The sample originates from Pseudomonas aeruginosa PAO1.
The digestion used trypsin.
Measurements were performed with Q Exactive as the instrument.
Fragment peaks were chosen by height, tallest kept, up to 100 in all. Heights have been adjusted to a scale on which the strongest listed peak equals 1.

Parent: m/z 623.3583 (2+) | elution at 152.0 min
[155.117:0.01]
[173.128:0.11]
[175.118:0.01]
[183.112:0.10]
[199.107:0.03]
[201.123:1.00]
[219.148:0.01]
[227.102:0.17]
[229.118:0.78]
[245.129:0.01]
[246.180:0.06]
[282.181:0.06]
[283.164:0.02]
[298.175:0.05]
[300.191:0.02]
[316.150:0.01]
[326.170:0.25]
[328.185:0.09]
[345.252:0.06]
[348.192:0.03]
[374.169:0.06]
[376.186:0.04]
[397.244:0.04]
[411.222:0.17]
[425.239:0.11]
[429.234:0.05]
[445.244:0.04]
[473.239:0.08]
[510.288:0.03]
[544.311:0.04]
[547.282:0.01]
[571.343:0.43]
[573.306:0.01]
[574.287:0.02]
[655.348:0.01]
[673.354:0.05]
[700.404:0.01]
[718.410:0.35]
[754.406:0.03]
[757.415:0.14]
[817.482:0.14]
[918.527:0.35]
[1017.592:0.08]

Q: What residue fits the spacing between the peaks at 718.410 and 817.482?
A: gap=99.072; residue=valine (V); residue mass=99.068

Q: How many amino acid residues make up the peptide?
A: Residue count: 11.

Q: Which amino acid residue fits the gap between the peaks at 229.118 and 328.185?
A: The gap is 99.067, which matches valine (V), residue mass 99.068.

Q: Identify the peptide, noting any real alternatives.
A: DLVTVFPEVVK
ID confidence: 99%
Next best: none

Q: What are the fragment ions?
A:
199.107 int(PE-CO)
201.123 a2
227.102 int(PE)
229.118 b2
245.129 int(FP)
246.180 y2
300.191 a3
326.170 int(PEV)
328.185 b3
345.252 y3
348.192 int(TVF)
374.169 int(FPE)
411.222 b4-H2O
425.239 int(PEVV)
429.234 b4
445.244 int(TVFP)
473.239 int(VFPE)
510.288 b5-H2O
571.343 y5
700.404 y6-H2O
718.410 y6
754.406 b7-H2O
817.482 y7
918.527 y8
1017.592 y9